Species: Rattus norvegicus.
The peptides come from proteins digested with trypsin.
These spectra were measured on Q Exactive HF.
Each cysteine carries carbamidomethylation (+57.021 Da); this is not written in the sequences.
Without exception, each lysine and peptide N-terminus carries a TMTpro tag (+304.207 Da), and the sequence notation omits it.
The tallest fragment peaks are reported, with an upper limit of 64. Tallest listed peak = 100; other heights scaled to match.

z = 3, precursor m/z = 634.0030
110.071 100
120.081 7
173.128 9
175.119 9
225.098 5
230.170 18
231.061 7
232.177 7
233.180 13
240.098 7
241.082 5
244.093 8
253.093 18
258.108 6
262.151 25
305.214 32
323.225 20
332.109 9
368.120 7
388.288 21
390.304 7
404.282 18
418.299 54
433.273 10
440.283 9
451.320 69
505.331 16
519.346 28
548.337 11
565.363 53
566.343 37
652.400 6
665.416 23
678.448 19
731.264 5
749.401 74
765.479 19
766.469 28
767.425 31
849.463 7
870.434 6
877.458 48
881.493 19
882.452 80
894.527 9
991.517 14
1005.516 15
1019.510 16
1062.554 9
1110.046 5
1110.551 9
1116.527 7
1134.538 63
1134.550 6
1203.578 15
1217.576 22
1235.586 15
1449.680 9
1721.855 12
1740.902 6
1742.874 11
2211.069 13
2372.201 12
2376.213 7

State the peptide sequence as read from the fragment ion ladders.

The precursor sits at m/z 634.0030 with charge 3+, so the neutral mass is 1898.987 Da.

The y series is read from the C-terminus and starts from water plus a proton (19.018):
y1 451.320: +432.302 = K(+304.21)
y2 566.343: +115.023 = D
y3 665.416: +99.073 = V
y4 766.469: +101.053 = T
y5 881.493: +115.024 = D
Intact peptide (MH+) less the final y ion: 1018.50 = a gap of unknown composition

In the b series, reading runs from the N-terminus and begins at a proton (1.007):
b1 404.282: +403.275 = V with the terminal +304.21
b2 505.331: +101.049 = T
b3 652.400: +147.069 = F
b4 767.425: +115.025 = D
b5 882.452: +115.027 = D
b6 1019.510: +137.058 = H
b7 1134.538: +115.028 = D
b8 1235.586: +101.048 = T
b10 1449.680: +214.094 = possibly D + V
What remains between the final b ion and the whole peptide (MH+, less water)? 432.30 = K(+304.21)

The peptide matched here is VTFDDHDTVDK; its mass is calculated as 1898.987 Da.

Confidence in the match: 99%
Interpreted peaks:
- 110.07: Imm-H
- 120.08: Imm-F
- 225.10: internal-DH-CO
- 231.06: internal-DD
- 253.09: internal-DH
- 305.21: intact tag
- 368.12: internal-DDH
- 404.28: b_1
- 451.32: y_1
- 505.33: b_2
- 548.34: y_2-H2O
- 566.34: y_2
- 652.40: b_3
- 665.42: y_3
- 766.47: y_4
- 767.43: b_4
- 881.49: y_5
- 882.45: b_5
- 991.52: a_6
- 1019.51: b_6
- 1116.53: b_7-H2O
- 1134.54: b_7
- 1217.58: b_8-H2O
- 1235.59: b_8
- 1449.68: b_10